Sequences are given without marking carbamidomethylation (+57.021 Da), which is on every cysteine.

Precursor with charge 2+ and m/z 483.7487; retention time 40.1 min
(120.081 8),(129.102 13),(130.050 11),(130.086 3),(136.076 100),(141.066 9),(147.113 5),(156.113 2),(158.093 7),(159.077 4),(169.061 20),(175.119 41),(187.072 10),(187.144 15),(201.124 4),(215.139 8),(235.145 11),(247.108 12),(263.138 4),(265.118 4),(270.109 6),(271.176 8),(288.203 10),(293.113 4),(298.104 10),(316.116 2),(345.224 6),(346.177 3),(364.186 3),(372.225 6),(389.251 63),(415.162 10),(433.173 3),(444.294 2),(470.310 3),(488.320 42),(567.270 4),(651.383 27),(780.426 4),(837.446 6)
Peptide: EGEYVTIR
Estimated confidence: 0.99
PTMs: none | Elemental formula: C42H67N11O15 | Precursor error: +1.1 ppm | Share of listed intensity explained: 82% | Bonds covered: 7 of 7 | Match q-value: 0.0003 | Measured neutral mass: 965.483 Da
Peaks accounted for:
- imm(Y), 136.076
- y(1)-NH3+, 158.093
- a(2)+, 159.077
- b(2)-H2O+, 169.061
- y(1)+, 175.119
- b(2)+, 187.072
- int TI-CO, 187.144
- int VT, 201.124
- int TI, 215.139
- int YV-CO, 235.145
- int YV, 263.138
- int EY-CO, 265.118
- y(2)-NH3+, 271.176
- y(2)+, 288.203
- int EY, 293.113
- b(3)-H2O+, 298.104
- b(3)+, 316.116
- int YVT-H2O, 346.177
- int YVT, 364.186
- y(3)-NH3+, 372.225
- y(3)+, 389.251
- y(4)-H2O+, 470.310
- y(4)+, 488.320
- y(5)+, 651.383
- y(6)+, 780.426
- y(7)+, 837.446

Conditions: Sample source (organism): Treponema denticola ATCC 35405. Sample conditions: strain: ATCC 35405. Proteolysis: trypsin. Note that the data were acquired on Q Exactive with HCD fragmentation.